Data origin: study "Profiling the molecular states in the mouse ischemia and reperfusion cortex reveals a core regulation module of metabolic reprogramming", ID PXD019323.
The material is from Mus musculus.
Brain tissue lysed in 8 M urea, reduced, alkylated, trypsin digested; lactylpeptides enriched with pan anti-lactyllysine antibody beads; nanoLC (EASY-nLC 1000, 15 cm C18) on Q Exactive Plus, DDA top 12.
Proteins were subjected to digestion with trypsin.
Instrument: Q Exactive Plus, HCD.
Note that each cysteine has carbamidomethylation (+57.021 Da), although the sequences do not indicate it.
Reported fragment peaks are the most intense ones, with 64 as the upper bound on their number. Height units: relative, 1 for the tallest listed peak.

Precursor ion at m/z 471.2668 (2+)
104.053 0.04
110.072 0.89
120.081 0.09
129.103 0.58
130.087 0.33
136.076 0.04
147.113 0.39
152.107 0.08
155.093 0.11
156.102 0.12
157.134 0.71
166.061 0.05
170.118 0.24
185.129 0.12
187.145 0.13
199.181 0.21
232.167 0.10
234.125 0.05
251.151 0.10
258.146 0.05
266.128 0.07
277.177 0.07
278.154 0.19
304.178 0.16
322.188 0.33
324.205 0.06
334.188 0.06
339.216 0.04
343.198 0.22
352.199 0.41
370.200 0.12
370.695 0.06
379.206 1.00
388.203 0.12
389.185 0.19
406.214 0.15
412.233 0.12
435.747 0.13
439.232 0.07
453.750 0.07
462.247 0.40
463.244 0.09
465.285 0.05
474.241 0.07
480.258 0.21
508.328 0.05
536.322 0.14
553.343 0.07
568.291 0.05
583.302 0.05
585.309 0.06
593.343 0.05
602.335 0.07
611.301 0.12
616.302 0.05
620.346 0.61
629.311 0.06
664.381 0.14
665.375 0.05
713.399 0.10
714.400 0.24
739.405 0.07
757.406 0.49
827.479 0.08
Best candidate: ALHK[hydroxyisobutyryl]QMK, probable, 90%
Modifications: hydroxyisobutyrylation on K4
Formula: C41H72N12O11S
Monoisotopic mass: 940.5164 Da
Mass error: +2.8 ppm
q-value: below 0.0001
Residues whose order the peaks leave open: none
Fragment matches:
ion	m/z
y1	147.11
y2	278.15
y3	406.21
y4	620.35
y5	757.41
y5++	379.21
y6++	435.75
b2	185.13
b3	322.19
b4	536.32
b5	664.38
y1-H2O	129.10
y1-NH3	130.09
y3-H2O	388.20
y3-NH3	389.19
y4-H2O	602.34
y5-NH3++	370.70
b3-H2O	304.18
a2	157.13
a4	508.33
internal-LH	251.15
internal-HK[hydroxyisobutyryl]-CO	324.21
internal-K[hydroxyisobutyryl]Q	343.20
internal-HK[hydroxyisobutyryl]	352.20
internal-LHK[hydroxyisobutyryl]	465.29
internal-K[hydroxyisobutyryl]QM	474.24
internal-HK[hydroxyisobutyryl]Q	480.26
internal-LHK[hydroxyisobutyryl]Q	593.34
internal-HK[hydroxyisobutyryl]QM	611.30
imm(M)	104.05
imm(H)	110.07